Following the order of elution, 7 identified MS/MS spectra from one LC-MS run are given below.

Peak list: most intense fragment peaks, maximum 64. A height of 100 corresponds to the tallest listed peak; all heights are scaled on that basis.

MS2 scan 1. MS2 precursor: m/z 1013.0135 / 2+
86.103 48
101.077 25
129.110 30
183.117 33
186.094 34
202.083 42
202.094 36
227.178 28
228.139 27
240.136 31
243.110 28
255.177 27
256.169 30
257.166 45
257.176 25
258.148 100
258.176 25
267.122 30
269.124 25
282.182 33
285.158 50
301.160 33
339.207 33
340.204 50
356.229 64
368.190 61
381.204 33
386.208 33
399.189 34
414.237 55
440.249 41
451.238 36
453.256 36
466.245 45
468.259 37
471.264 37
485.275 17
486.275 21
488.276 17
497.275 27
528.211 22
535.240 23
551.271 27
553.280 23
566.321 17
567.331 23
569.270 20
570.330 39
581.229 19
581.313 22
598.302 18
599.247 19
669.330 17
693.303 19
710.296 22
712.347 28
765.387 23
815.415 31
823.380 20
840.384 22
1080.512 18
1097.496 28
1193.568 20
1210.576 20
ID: SGIIQAFNHEIAQQNQVK
ID confidence: 0.90
Mods: none | Elemental formula: C88H141N27O28 | Intensity explained: 18% | Observed mass: 2024.012 Da
Ion assignments:
86.103 48 ?
101.077 25 ?
129.110 30 ?
183.117 33 ?
186.094 34 ?
202.083 42 ?
202.094 36 ?
227.178 28 ?
228.139 27 ?
240.136 31 b(3)-H2O+
243.110 28 ?
255.177 27 ?
256.169 30 ?
257.166 45 ?
257.176 25 ?
258.148 100 b(3)+
258.176 25 ?
267.122 30 ?
269.124 25 ?
282.182 33 ?
285.158 50 ?
301.160 33 ?
339.207 33 ?
340.204 50 ?
356.229 64 ?
368.190 61 ?
381.204 33 ?
386.208 33 ?
399.189 34 ?
414.237 55 ?
440.249 41 ?
451.238 36 ?
453.256 36 ?
466.245 45 ?
468.259 37 ?
471.264 37 y(4)-NH3+
485.275 17 ?
486.275 21 ?
488.276 17 y(4)+
497.275 27 ?
528.211 22 ?
535.240 23 ?
551.271 27 ?
553.280 23 b(6)-NH3+
566.321 17 ?
567.331 23 ?
569.270 20 ?
570.330 39 b(6)+
581.229 19 ?
581.313 22 ?
598.302 18 ?
599.247 19 ?
669.330 17 ?
693.303 19 ?
710.296 22 ?
712.347 28 ?
765.387 23 ?
815.415 31 y(7)+
823.380 20 ?
840.384 22 ?
1080.512 18 b(10)-NH3+
1097.496 28 b(10)+
1193.568 20 b(11)-NH3+
1210.576 20 b(11)+

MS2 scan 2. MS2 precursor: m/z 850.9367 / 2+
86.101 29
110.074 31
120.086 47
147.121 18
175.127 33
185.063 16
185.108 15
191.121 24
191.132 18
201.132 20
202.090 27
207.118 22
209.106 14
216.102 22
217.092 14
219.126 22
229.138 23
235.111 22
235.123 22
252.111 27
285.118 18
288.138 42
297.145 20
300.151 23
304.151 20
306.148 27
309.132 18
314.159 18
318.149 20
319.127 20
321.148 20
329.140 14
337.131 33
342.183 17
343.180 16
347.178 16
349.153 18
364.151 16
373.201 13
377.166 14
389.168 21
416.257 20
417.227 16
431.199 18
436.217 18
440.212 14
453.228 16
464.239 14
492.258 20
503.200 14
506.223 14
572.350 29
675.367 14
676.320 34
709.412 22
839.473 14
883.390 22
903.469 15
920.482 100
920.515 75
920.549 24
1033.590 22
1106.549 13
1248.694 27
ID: AFSFSQLPNHGVGLAR
ID confidence: 0.90
Mods: none | Elemental formula: C77H117N23O21 | Intensity explained: 27% | Observed mass: 1699.859 Da
Ion assignments:
86.101 29 ?
110.074 31 H immonium
120.086 47 ?
147.121 18 ?
175.127 33 ?
185.063 16 ?
185.108 15 ?
191.121 24 a(2)+
191.132 18 ?
201.132 20 ?
202.090 27 ?
207.118 22 ?
209.106 14 ?
216.102 22 ?
217.092 14 ?
219.126 22 ?
229.138 23 y(2)-NH3+
235.111 22 ?
235.123 22 ?
252.111 27 ?
285.118 18 ?
288.138 42 b(3)-H2O+
297.145 20 ?
300.151 23 ?
304.151 20 ?
306.148 27 b(3)+
309.132 18 internal-NHG
314.159 18 ?
318.149 20 ?
319.127 20 ?
321.148 20 ?
329.140 14 ?
337.131 33 ?
342.183 17 ?
343.180 16 ?
347.178 16 ?
349.153 18 ?
364.151 16 ?
373.201 13 ?
377.166 14 ?
389.168 21 ?
416.257 20 y(4)+
417.227 16 ?
431.199 18 ?
436.217 18 ?
440.212 14 ?
453.228 16 b(4)+
464.239 14 ?
492.258 20 ?
503.200 14 ?
506.223 14 ?
572.350 29 y(6)+
675.367 14 ?
676.320 34 ?
709.412 22 y(7)+
839.473 14 ?
883.390 22 ?
903.469 15 y(9)-NH3+
920.482 100 ?
920.515 75 y(9)+
920.549 24 ?
1033.590 22 y(10)+
1106.549 13 ?
1248.694 27 y(12)+

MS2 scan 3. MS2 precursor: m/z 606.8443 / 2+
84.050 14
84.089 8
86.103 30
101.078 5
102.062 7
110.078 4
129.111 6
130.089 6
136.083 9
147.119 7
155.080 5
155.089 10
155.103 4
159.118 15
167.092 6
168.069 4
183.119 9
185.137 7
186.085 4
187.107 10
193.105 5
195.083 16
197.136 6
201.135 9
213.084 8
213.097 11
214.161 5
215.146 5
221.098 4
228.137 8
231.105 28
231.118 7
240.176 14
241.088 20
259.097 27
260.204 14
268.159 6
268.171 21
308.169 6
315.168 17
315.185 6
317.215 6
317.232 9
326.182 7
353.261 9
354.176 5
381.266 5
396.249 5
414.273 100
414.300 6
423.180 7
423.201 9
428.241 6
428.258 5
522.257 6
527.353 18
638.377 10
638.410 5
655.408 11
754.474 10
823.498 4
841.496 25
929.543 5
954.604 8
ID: EEISVQLPGIK
ID confidence: 0.99
Mods: none | Elemental formula: C54H93N13O18 | Intensity explained: 48% | Observed mass: 1211.674 Da
Ion assignments:
84.050 14 ?
84.089 8 ?
86.103 30 ?
101.078 5 ?
102.062 7 ?
110.078 4 ?
129.111 6 ?
130.089 6 y(1)-NH3+
136.083 9 ?
147.119 7 ?
155.080 5 internal-PG
155.089 10 ?
155.103 4 ?
159.118 15 ?
167.092 6 ?
168.069 4 ?
183.119 9 ?
185.137 7 ?
186.085 4 ?
187.107 10 internal-SV
193.105 5 ?
195.083 16 ?
197.136 6 ?
201.135 9 ?
213.084 8 ?
213.097 11 ?
214.161 5 ?
215.146 5 ?
221.098 4 ?
228.137 8 internal-VQ
231.105 28 a(2)+
231.118 7 ?
240.176 14 ?
241.088 20 b(2)-H2O+
259.097 27 b(2)+
260.204 14 y(2)+
268.159 6 ?
268.171 21 ?
308.169 6 ?
315.168 17 internal-SVQ
315.185 6 ?
317.215 6 y(3)+
317.232 9 ?
326.182 7 ?
353.261 9 ?
354.176 5 b(3)-H2O+
381.266 5 ?
396.249 5 ?
414.273 100 y(4)+
414.300 6 ?
423.180 7 ?
423.201 9 ?
428.241 6 ?
428.258 5 ?
522.257 6 ?
527.353 18 y(5)+
638.377 10 y(6)-NH3+
638.410 5 ?
655.408 11 y(6)+
754.474 10 y(7)+
823.498 4 y(8)-H2O+
841.496 25 y(8)+
929.543 5 ?
954.604 8 y(9)+

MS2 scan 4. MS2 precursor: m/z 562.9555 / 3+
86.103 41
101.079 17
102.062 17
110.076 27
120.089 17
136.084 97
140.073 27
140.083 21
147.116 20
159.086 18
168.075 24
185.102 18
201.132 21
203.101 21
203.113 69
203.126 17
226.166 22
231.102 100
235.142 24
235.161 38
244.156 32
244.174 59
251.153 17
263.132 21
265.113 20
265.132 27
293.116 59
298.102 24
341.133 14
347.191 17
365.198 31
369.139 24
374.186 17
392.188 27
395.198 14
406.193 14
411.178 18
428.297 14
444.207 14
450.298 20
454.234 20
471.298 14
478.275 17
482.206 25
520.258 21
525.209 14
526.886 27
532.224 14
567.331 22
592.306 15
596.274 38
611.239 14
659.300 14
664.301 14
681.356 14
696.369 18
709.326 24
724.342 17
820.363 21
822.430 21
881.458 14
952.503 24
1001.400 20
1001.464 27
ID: TEVYELAC[+57.0215]HLNIPK
ID confidence: 0.90
Mods: carbamidomethylation on C8 | Elemental formula: C75H119N19O23S | Intensity explained: 17% | Observed mass: 1685.845 Da
Ion assignments:
86.103 41 ?
101.079 17 ?
102.062 17 ?
110.076 27 ?
120.089 17 ?
136.084 97 ?
140.073 27 ?
140.083 21 ?
147.116 20 y(1)+
159.086 18 ?
168.075 24 ?
185.102 18 ?
201.132 21 ?
203.101 21 a(2)+
203.113 69 ?
203.126 17 ?
226.166 22 ?
231.102 100 b(2)+
235.142 24 ?
235.161 38 ?
244.156 32 ?
244.174 59 y(2)+
251.153 17 ?
263.132 21 ?
265.113 20 ?
265.132 27 ?
293.116 59 ?
298.102 24 ?
341.133 14 ?
347.191 17 ?
365.198 31 ?
369.139 24 ?
374.186 17 ?
392.188 27 ?
395.198 14 ?
406.193 14 ?
411.178 18 ?
428.297 14 ?
444.207 14 ?
450.298 20 ?
454.234 20 ?
471.298 14 y(4)+
478.275 17 ?
482.206 25 ?
520.258 21 ?
525.209 14 ?
526.886 27 ?
532.224 14 ?
567.331 22 y(5)-NH3+
592.306 15 ?
596.274 38 ?
611.239 14 ?
659.300 14 ?
664.301 14 ?
681.356 14 ?
696.369 18 ?
709.326 24 ?
724.342 17 ?
820.363 21 ?
822.430 21 ?
881.458 14 y(7)+
952.503 24 y(8)+
1001.400 20 ?
1001.464 27 ?

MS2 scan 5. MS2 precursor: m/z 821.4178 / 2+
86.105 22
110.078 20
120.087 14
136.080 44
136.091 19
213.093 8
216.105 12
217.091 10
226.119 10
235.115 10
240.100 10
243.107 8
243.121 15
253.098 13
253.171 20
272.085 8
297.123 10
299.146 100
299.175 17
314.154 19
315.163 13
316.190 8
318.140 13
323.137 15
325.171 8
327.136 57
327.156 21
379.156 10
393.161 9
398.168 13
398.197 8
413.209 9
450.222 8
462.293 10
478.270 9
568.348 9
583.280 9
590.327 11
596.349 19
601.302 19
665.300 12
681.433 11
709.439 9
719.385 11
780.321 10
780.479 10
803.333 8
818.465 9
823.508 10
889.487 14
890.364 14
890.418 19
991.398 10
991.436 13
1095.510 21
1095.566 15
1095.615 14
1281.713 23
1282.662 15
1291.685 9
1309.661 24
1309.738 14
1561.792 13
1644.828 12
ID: YYAINQAVEQTLTK
ID confidence: 0.90
Mods: none | Elemental formula: C74H116N18O24 | Intensity explained: 30% | Observed mass: 1640.821 Da
Ion assignments:
86.105 22 ?
110.078 20 ?
120.087 14 ?
136.080 44 a(1)+
136.091 19 ?
213.093 8 ?
216.105 12 ?
217.091 10 ?
226.119 10 ?
235.115 10 ?
240.100 10 ?
243.107 8 ?
243.121 15 ?
253.098 13 ?
253.171 20 ?
272.085 8 ?
297.123 10 ?
299.146 100 a(2)+
299.175 17 internal-AIN
314.154 19 ?
315.163 13 ?
316.190 8 internal-TLT
318.140 13 ?
323.137 15 ?
325.171 8 ?
327.136 57 b(2)+
327.156 21 ?
379.156 10 ?
393.161 9 ?
398.168 13 b(3)+
398.197 8 ?
413.209 9 internal-NQAV
450.222 8 ?
462.293 10 y(4)+
478.270 9 ?
568.348 9 ?
583.280 9 ?
590.327 11 ?
596.349 19 ?
601.302 19 ?
665.300 12 ?
681.433 11 ?
709.439 9 ?
719.385 11 y(6)+
780.321 10 ?
780.479 10 ?
803.333 8 ?
818.465 9 y(7)+
823.508 10 ?
889.487 14 y(8)+
890.364 14 ?
890.418 19 ?
991.398 10 ?
991.436 13 ?
1095.510 21 ?
1095.566 15 ?
1095.615 14 ?
1281.713 23 ?
1282.662 15 ?
1291.685 9 ?
1309.661 24 ?
1309.738 14 ?
1561.792 13 ?
1644.828 12 ?
Likely interfering peptide: IRPQTIAAEDTLHDM[+15.9949]GIFSITSSDSQAM[+15.9949]GR (4+), giving b(5)+ 596.349, y(6)+ 665.300, b(6)+ 709.439, y(7)+ 780.321, b(7)+ 780.479, b(10)+ 1095.566, b(14)+ 1561.792

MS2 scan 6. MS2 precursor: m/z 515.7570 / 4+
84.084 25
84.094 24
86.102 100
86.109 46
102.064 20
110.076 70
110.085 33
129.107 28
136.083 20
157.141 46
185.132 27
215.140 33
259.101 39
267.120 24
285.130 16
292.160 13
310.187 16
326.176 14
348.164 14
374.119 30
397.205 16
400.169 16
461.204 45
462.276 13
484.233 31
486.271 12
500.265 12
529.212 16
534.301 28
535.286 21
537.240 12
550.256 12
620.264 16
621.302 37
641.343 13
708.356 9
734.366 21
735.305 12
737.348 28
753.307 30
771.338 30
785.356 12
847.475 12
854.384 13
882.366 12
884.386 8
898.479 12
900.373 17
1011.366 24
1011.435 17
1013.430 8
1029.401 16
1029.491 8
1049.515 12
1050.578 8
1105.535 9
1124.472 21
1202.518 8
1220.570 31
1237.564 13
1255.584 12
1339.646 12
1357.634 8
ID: AIEEIFHDEELLHSSYK
ID confidence: 0.99
Mods: none | Elemental formula: C93H138N22O31 | Intensity explained: 20% | Observed mass: 2058.999 Da
Ion assignments:
84.084 25 K-NH3 immonium
84.094 24 ?
86.102 100 ?
86.109 46 ?
102.064 20 ?
110.076 70 ?
110.085 33 ?
129.107 28 ?
136.083 20 ?
157.141 46 ?
185.132 27 b(2)+
215.140 33 ?
259.101 39 ?
267.120 24 ?
285.130 16 ?
292.160 13 y(2)-H2O+
310.187 16 y(2)+
326.176 14 y(8)+++
348.164 14 ?
374.119 30 ?
397.205 16 y(3)+
400.169 16 ?
461.204 45 ?
462.276 13 ?
484.233 31 y(4)+
486.271 12 ?
500.265 12 ?
529.212 16 ?
534.301 28 ?
535.286 21 ?
537.240 12 ?
550.256 12 ?
620.264 16 ?
621.302 37 y(5)+
641.343 13 ?
708.356 9 ?
734.366 21 y(6)+
735.305 12 ?
737.348 28 ?
753.307 30 ?
771.338 30 ?
785.356 12 ?
847.475 12 y(7)+
854.384 13 ?
882.366 12 ?
884.386 8 ?
898.479 12 ?
900.373 17 ?
1011.366 24 ?
1011.435 17 ?
1013.430 8 ?
1029.401 16 ?
1029.491 8 ?
1049.515 12 ?
1050.578 8 ?
1105.535 9 y(9)+
1124.472 21 ?
1202.518 8 ?
1220.570 31 y(10)+
1237.564 13 ?
1255.584 12 ?
1339.646 12 y(11)-H2O+
1357.634 8 y(11)+

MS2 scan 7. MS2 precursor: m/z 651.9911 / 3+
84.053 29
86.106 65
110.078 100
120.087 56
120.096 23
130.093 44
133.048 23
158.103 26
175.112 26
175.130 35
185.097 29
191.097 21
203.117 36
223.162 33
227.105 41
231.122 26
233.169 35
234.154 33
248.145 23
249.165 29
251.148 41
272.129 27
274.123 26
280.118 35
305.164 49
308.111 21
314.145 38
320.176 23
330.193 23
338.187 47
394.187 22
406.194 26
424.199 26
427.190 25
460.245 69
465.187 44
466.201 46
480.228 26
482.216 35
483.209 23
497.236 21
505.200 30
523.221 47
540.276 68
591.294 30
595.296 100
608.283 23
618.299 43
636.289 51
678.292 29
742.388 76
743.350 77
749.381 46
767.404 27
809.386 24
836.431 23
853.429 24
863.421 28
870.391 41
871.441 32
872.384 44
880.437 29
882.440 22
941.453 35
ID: ENAHALLMPSLVSMPESK
ID confidence: 0.90
Mods: none | Elemental formula: C84H140N22O27S2 | Intensity explained: 19% | Observed mass: 1952.951 Da
Ion assignments:
84.053 29 ?
86.106 65 ?
110.078 100 ?
120.087 56 ?
120.096 23 ?
130.093 44 ?
133.048 23 ?
158.103 26 ?
175.112 26 ?
175.130 35 ?
185.097 29 ?
191.097 21 ?
203.117 36 ?
223.162 33 ?
227.105 41 ?
231.122 26 ?
233.169 35 ?
234.154 33 y(2)+
248.145 23 ?
249.165 29 ?
251.148 41 ?
272.129 27 ?
274.123 26 ?
280.118 35 ?
305.164 49 ?
308.111 21 ?
314.145 38 ?
320.176 23 ?
330.193 23 ?
338.187 47 ?
394.187 22 ?
406.194 26 ?
424.199 26 ?
427.190 25 ?
460.245 69 y(4)+
465.187 44 ?
466.201 46 ?
480.228 26 b(9)-H2O++
482.216 35 ?
483.209 23 ?
497.236 21 ?
505.200 30 b(5)-H2O+
523.221 47 b(5)+
540.276 68 ?
591.294 30 y(5)+
595.296 100 ?
608.283 23 ?
618.299 43 b(6)-H2O+
636.289 51 b(6)+
678.292 29 y(6)+
742.388 76 ?
743.350 77 ?
749.381 46 b(7)+
767.404 27 ?
809.386 24 ?
836.431 23 ?
853.429 24 ?
863.421 28 b(8)-NH3+
870.391 41 ?
871.441 32 ?
872.384 44 ?
880.437 29 b(8)+
882.440 22 ?
941.453 35 ?

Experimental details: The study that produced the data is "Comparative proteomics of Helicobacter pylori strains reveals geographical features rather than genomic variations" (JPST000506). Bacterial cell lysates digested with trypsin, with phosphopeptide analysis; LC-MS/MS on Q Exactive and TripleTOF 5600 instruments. Recorded for this sample: organism: Helicobacter pylori. Digestion protease: trypsin.